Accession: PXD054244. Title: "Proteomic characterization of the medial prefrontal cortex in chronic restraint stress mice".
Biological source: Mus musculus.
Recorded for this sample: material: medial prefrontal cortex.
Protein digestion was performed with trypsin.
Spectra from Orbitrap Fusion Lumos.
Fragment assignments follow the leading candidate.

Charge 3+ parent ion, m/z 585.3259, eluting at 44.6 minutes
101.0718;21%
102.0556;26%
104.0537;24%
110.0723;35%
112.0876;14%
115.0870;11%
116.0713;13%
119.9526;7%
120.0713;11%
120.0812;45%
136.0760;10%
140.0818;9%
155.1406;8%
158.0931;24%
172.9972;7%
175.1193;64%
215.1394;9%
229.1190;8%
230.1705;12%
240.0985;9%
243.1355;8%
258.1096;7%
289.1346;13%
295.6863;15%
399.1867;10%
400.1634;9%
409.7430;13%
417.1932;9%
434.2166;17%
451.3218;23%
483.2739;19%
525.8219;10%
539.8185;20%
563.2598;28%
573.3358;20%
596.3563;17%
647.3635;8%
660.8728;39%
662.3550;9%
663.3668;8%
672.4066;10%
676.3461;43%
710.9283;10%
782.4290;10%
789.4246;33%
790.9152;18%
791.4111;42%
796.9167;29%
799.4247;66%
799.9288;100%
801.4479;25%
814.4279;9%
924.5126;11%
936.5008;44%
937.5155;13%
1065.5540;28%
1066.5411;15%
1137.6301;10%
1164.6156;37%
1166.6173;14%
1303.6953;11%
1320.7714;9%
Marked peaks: 175.1193 = y1, 120.0812 = imm(F), 936.5008 = y7, 676.3461 = y5, 660.8728 = b8^2, 1164.6156 = y9, 789.4246 = y6, 1065.5540 = y8, 563.2598 = y4, 102.0556 = imm(E), 801.4479 = b4-NH3, 158.0931 = y1-NH3, 104.0537 = imm(M), 101.0718 = imm(Q), 539.8185 = b6^2, 573.3358 = b2-NH3, 483.2739 = b5^2, 434.2166 = y3, 596.3563 = b7^2, 295.6863 = b2^2, 112.0876 = imm(R-NH3), 409.7430 = b4^2, 289.1346 = y2-NH3, 1303.6953 = y10-NH3, 672.4066 = b3-NH3, 417.1932 = y3-NH3, 1320.7714 = b8, 240.0985 = internal EQ-H2O, 215.1394 = internal LE-CO, 243.1355 = internal LE, 229.1190 = internal VE, 258.1096 = internal EQ
Putative peptide: [+304.2071]-ERVEFILEQMR [confident, 99%]
Molecular formula: C71[13C]7H129N19[15N]2O22S
Calculated monoisotopic mass: 1752.9517 Da
Precursor mass error: +2.4 ppm
Share of listed intensity explained: 56%
Bonds covered: 8 of 10
Source protein: 26S proteasome non-ATPase regulatory subunit 12 (Psmd12, Q9D8W5)
Protein positions: 181-191
Organism: Mus musculus
Stretches of unproven order: E1-R2, Q9-M10